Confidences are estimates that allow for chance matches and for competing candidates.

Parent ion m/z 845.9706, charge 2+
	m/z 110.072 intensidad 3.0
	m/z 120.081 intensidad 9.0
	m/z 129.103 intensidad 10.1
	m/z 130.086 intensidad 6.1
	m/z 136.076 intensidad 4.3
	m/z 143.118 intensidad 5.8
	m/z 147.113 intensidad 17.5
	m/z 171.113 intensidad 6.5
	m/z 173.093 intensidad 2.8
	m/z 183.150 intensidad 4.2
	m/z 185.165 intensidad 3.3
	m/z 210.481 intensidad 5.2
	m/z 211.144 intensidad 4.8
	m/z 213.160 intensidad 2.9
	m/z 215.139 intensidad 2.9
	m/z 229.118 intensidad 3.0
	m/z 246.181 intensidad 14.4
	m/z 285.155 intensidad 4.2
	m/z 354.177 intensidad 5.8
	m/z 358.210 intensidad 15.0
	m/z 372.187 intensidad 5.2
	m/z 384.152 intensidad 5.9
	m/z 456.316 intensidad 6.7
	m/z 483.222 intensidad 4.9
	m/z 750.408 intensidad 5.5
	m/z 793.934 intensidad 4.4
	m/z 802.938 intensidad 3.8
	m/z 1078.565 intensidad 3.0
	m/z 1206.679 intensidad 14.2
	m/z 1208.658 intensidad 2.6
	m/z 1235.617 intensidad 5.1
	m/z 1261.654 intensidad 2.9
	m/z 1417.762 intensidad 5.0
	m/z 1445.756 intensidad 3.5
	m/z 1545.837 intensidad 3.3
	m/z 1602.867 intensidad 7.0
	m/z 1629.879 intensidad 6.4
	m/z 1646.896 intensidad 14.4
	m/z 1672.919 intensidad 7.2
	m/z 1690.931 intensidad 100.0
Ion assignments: 147.113 y1 +K; 246.181 y2 +V; 456.316 y4 +PI; 1206.679 y11; 171.113 b2 +VA; 285.155 b3 +N; 372.187 b4 +S; 1235.617 b12; 1445.756 b14 +PI; 129.103 y1-H2O; 130.086 y1-NH3; 354.177 b4-H2O; 143.118 a2; 1417.762 a14; 1690.931 precursor
Best candidate: VANSITELIGNTPIVK with a sodium ion in place of a proton (+21.982 Da); the site is not settled
Estimated confidence: tentative, 40%
Not ruled out: something else [tentative, 60%]

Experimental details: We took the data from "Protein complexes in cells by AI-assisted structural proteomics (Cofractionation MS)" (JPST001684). The sample was obtained from Bacillus subtilis subsp. subtilis str. 168. Protease used: trypsin. The instrument was Q Exactive.